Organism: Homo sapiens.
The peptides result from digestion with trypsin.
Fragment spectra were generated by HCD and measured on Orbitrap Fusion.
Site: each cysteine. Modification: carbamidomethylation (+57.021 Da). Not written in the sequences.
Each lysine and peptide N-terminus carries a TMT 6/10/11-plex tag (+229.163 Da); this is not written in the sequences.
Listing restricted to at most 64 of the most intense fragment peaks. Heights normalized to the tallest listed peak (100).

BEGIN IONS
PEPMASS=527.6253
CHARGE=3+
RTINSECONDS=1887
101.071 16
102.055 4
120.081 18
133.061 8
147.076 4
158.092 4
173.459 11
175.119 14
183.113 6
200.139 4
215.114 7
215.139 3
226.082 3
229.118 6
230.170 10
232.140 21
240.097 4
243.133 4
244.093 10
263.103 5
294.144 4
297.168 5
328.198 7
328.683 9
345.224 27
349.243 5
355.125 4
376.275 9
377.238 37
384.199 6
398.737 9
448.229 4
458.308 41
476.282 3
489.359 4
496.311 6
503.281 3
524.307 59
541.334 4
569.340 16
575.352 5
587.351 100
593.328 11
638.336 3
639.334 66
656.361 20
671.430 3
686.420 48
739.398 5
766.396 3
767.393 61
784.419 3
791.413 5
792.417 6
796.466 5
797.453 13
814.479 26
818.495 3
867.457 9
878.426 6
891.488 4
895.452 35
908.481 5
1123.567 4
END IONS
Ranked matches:
- FFN[+0.9840]QQVEILGR [99%]
Elemental formula: C70[13C]4H114N17[15N]O20
Mass error: -1.3 ppm
Explained intensity: 81%
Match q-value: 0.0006
Species: Homo sapiens
Stretches of unproven order: none
Peak assignments: {"175.119": "y1", "232.140": "y2", "345.224": "y3", "458.308": "y4", "587.351": "y5", "686.420": "y6", "814.479": "y7", "377.238": "b1", "524.307": "b2", "639.334": "b3", "767.393": "b4", "895.452": "b5", "1123.567": "b7", "158.092": "y1-NH3", "215.114": "y2-NH3", "328.198": "y3-NH3", "569.340": "y5-H2O", "796.466": "y7-H2O", "797.453": "y7-NH3", "398.737": "y7-H2O++", "878.426": "b5-NH3", "349.243": "a1", "496.311": "a2", "739.398": "a4", "867.457": "a5", "215.139": "internal EI-CO", "229.118": "internal VE", "243.133": "internal EI", "244.093": "internal N[+0.9840]Q", "263.103": "internal FN[+0.9840]", "101.071": "immonium Q", "102.055": "immonium E", "120.081": "immonium F", "230.170": "whole tag"}